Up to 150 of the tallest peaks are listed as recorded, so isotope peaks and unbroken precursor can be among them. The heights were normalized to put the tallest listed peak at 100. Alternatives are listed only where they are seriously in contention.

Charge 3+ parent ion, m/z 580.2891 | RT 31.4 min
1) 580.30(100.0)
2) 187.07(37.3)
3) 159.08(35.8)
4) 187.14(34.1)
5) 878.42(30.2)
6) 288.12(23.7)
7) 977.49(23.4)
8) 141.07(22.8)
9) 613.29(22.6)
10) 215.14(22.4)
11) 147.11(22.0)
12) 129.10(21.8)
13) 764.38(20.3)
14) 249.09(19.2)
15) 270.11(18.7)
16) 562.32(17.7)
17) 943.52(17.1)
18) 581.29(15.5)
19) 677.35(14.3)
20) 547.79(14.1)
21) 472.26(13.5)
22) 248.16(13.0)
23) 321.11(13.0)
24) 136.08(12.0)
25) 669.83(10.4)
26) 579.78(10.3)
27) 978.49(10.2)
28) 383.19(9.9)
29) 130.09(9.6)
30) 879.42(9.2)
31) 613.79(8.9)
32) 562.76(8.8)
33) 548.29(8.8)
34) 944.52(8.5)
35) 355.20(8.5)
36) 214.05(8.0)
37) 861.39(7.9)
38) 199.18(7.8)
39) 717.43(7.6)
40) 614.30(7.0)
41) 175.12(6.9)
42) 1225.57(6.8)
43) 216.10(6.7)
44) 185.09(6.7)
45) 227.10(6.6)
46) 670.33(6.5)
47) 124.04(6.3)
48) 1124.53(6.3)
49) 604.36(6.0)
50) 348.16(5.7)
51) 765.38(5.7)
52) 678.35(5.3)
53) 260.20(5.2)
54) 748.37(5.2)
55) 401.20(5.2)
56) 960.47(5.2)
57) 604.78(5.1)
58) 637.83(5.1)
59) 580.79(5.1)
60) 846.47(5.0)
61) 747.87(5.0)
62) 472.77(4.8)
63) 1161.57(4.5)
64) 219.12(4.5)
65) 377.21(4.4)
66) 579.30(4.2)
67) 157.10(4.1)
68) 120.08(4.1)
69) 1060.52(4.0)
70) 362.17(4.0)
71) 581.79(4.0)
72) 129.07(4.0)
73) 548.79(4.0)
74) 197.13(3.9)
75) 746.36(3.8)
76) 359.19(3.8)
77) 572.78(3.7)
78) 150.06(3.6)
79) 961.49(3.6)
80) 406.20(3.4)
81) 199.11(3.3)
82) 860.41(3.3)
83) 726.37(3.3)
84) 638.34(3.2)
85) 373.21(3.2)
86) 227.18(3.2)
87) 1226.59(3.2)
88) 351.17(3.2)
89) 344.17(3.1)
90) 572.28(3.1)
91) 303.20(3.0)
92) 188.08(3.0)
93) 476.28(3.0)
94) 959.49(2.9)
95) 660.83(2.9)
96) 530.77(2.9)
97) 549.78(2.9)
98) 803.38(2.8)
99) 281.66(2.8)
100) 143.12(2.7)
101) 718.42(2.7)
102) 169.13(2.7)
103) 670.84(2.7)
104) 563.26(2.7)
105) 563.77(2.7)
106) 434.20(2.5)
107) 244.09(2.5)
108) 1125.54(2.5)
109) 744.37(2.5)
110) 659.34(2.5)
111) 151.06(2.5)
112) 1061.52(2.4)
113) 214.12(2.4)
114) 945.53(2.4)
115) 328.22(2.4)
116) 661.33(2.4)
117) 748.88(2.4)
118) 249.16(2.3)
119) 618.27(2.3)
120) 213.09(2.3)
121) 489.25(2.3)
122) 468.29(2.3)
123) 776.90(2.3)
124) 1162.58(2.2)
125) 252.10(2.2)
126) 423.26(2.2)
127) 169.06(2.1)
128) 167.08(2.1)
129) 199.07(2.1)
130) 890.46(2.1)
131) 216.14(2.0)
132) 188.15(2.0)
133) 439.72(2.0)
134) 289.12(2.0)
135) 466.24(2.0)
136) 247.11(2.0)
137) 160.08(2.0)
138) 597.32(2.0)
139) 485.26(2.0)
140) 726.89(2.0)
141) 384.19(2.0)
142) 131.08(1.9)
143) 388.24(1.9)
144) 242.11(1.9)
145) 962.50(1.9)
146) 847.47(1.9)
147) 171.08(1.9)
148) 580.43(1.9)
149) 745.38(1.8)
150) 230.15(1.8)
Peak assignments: y1 (147.11), y2 (248.16), y3 (377.21), y5 (562.32), y5^2 (281.66), y6 (677.35), y7 (764.38), y8 (878.42), y8^2 (439.72), y9 (977.49), y9^2 (489.25), y10 (1124.53), y10^2 (562.76), y11 (1225.57), y11^2 (613.29), y12^2 (669.83), y13^2 (726.37), y14^2 (776.90), b2 (187.07), b3 (288.12), b4 (401.20), b14^2 (746.36), y1-18 (129.10), y1-17 (130.09), y2-18 (230.15), y3-18 (359.19), y6-18 (659.34), y8-18 (860.41), y8-17 (861.39), y9-18 (959.49), y9-17 (960.47), y10-64 (1060.52), y10-64^2 (530.77), y11-64 (1161.57), y11-64^2 (581.29), y11-17^2 (604.78), y12-64^2 (637.83), y12-18^2 (660.83), b2-18 (169.06), b3-18 (270.11), b4-18 (383.19), b6-18 (597.32), b7-18 (744.37), a2 (159.08), a4 (373.21), internal TL-28 (187.14), internal TL-18 (197.13), internal LI-28 (199.18), internal VN (214.12), internal TL (215.14), internal M[Oxidation]V-28 (219.12), internal LI (227.18), internal M[Oxidation]V (247.11), internal TM[Oxidation] (249.09), internal TLI (328.22), internal ITM[Oxidation]-18 (344.17), internal TM[Oxidation]V (348.16), internal ITM[Oxidation] (362.17), a2 isotope (160.08), b2 isotope (188.08), internal TL-28 isotope (188.15), internal TL isotope (216.14), y2 isotope (249.16), b3 isotope (289.12), b4-18 isotope (384.19), y10^2 isotope (563.26), y11^2 isotope (613.79), y11^2 2nd isotope (614.30), y12-64^2 isotope (638.34), y12^2 isotope (670.33), y6 isotope (678.35), b7-18 isotope (745.38), y7 isotope (765.38), y8 isotope (879.42), y9 isotope (978.49), y10-64 isotope (1061.52), y10 isotope (1125.54), y11-64 isotope (1162.58)
Matches:
* GETLITM[Oxidation]VNSN[Deamidated]GKETK, 0.99
Modified residues: oxidation on M7 and deamidation on N11; Precursor error: -0.0 ppm; Backbone bonds with an ion: 13 of 15; From protein: Cytochrome f (petA, A0A6B7IKI2)

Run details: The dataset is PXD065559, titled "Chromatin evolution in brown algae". Conditions of this sample: organism: Undaria pinnatifida; medium: Provasoli enriched seawater; extract: acid-extracted histones, in-gel trypsin digest; method: Orbitrap Astral, data-dependent acquisition. Enzymatic digestion was performed using trypsin. Fragmentation by HCD.